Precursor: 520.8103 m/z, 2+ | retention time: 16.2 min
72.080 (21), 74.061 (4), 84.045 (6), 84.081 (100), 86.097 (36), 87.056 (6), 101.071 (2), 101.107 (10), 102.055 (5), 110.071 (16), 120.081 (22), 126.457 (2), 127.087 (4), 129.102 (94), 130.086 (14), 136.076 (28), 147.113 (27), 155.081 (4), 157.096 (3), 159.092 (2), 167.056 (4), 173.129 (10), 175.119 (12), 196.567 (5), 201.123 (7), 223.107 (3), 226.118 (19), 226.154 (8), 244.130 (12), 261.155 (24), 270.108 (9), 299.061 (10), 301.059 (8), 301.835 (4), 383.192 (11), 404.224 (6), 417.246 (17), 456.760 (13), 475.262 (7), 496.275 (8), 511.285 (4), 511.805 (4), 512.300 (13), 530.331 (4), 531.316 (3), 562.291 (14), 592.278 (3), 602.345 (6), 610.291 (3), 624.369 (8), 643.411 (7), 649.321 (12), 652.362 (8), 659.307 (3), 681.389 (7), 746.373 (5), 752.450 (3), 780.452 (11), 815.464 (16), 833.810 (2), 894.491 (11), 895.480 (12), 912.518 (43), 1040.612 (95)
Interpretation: KPGDLIGVNK (99%)
Formula: C46H81N13O14
Calculated mass: 1039.6026 Da
Error: +3.3 ppm
Share of listed intensity explained: 71%
Bonds covered: 8 of 9
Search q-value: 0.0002
From protein: 26S proteasome regulatory subunit 6A (SMACR_07333, A0A8S8ZH55)
Taxon: Sordaria macrospora
Neutral mass: 1039.606 Da
Peptide ends: one end was not made by the enzyme
Order taken from the database: G3-D4
Ion assignments:
imm(V): 72.080
imm(K-NH3): 84.081
imm(L/I): 86.097
imm(N): 87.056
a1: 101.107
y1-H2O: 129.102
y1-NH3: 130.086
y1: 147.113
b2: 226.154
y2-NH3: 244.130
y2: 261.155
internal-PGD: 270.108
internal-PGDL: 383.192
y4: 417.246
y9^2: 456.760
internal-PGDLI: 496.275
b5: 511.285
parent-H2O^2: 511.805
parent-NH3^2: 512.300
y5: 530.331
b6: 624.369
y6: 643.411
b7: 681.389
b8: 780.452
y8: 815.464
b9: 894.491
y9-NH3: 895.480
y9: 912.518
parent: 1040.612

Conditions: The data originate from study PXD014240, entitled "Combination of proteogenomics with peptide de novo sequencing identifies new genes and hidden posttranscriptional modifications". Organism of origin: Sordaria macrospora. Experimental condition: strain: R19027 (wild type); genotype: wild type; genome: PRJNA391581; material: mycelium; time: 7 days; medium: BMM liquid medium; method: trypsin digestion, pH 8. Cleavage enzyme: trypsin.